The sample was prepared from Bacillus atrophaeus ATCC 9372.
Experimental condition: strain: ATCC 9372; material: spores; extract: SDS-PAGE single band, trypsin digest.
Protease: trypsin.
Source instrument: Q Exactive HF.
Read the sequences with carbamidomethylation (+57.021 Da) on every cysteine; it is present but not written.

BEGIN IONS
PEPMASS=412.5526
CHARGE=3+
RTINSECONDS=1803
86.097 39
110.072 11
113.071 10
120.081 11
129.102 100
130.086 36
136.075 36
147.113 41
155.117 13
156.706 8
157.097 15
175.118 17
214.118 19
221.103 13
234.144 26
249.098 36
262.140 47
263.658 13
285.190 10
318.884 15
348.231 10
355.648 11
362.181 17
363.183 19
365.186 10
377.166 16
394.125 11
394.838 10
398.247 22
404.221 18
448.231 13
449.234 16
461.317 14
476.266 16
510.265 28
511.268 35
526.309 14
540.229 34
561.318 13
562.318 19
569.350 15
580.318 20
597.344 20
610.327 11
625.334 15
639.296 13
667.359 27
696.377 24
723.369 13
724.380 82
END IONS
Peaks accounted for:
y1: 147.113
y2: 262.140
y3: 377.166
y4: 540.229
y5: 639.296
b3: 398.247
b4: 526.309
b4^2+: 263.658
b5: 597.344
y1-H2O: 129.102
y1-NH3: 130.086
b5-NH3: 580.318
a5: 569.350
internal YDD: 394.125
L/I immonium: 86.097
Y immonium: 136.075
Top candidate: QRIQAVYDDK
Certainty: 99%
Chemical formula: C53H86N16O18 | Calculated mass: 1234.6306 Da | Mass error: +4.3 ppm | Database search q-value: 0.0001 | Measured neutral mass: 1234.636 Da